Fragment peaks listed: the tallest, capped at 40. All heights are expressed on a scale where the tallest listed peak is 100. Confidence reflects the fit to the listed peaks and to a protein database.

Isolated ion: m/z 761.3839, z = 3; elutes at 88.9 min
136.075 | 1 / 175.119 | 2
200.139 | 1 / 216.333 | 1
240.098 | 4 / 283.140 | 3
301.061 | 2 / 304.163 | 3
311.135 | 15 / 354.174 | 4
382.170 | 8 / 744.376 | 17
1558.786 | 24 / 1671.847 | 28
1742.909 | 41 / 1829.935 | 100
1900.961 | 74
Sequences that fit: {"[-17.0265]-QQAAASALAAALVQSEERAEER": "90%"}
Mods: cyclisation to pyroglutamate on the N-terminus
Elemental formula: C94H156N30O36
Monoisotopic mass: 2281.1299 Da
Mass error: +0.0 ppm
Matched intensity: 98%
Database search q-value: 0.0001
Species: Chlamydomonas reinhardtii
Neutral mass: 2281.130 Da
Residues the ladder does not order: Q1-Q2, A10-E20
Ion assignments:
1829.935: y17
1900.961: y18
1742.909: y16
1671.847: y15
1558.786: y14
744.376: y13 2+
311.135: b3
382.170: b4
240.098: b2
354.174: a4
283.140: a3
304.163: y2
175.119: y1

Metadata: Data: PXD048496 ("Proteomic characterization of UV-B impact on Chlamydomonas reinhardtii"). Organism: Chlamydomonas reinhardtii. The sample: material: cells, membrane-enriched pellet; treatment: control (UV-B blocked); time: 16 h; medium: High Salt Medium. Protease used: trypsin. The data come from Q Exactive HF.